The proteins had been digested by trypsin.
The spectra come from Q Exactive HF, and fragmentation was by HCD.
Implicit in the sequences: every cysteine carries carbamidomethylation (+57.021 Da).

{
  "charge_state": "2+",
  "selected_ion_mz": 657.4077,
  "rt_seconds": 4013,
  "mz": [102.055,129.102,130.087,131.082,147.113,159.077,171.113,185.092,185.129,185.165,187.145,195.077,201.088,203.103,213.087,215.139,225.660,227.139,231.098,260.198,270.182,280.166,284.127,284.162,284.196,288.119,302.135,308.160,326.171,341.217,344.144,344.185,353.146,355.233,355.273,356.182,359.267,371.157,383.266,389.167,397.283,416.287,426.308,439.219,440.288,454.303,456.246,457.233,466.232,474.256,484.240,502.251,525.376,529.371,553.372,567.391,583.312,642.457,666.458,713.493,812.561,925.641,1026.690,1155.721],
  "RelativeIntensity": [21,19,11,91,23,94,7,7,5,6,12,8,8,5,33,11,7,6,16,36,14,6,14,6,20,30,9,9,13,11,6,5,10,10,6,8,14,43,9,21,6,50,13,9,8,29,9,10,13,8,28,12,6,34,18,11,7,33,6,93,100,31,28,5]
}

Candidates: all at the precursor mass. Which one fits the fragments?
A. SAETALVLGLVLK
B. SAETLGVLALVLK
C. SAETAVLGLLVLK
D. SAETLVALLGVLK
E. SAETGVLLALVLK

SAETLVALLGVLK, option D.

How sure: near certain
Fragment ions: 102.06: imm. E; 129.10: y1-H2O; 130.09: y1-NH3; 131.08: a2; 147.11: y1; 159.08: b2; 171.11: VA internal; 185.13: AL internal; 187.15: TL-CO internal; 201.09: AE internal; 203.10: ET-CO internal; 213.09: ET-H2O internal; 215.14: TL internal; 231.10: ET internal; 260.20: y2; 270.18: LGV internal; 284.20: LVA internal; 288.12: b3; 302.14: AET internal; 355.23: ALLG internal; 359.27: y3; 371.16: b4-H2O; 383.27: LLGV internal; 389.17: b4; 397.28: LVAL internal; 416.29: y4; 474.26: a5; 484.24: b5-H2O; 502.25: b5; 529.37: y5; 583.31: b6-H2O; 642.46: y6; 713.49: y7; 812.56: y8; 925.64: y9; 1026.69: y10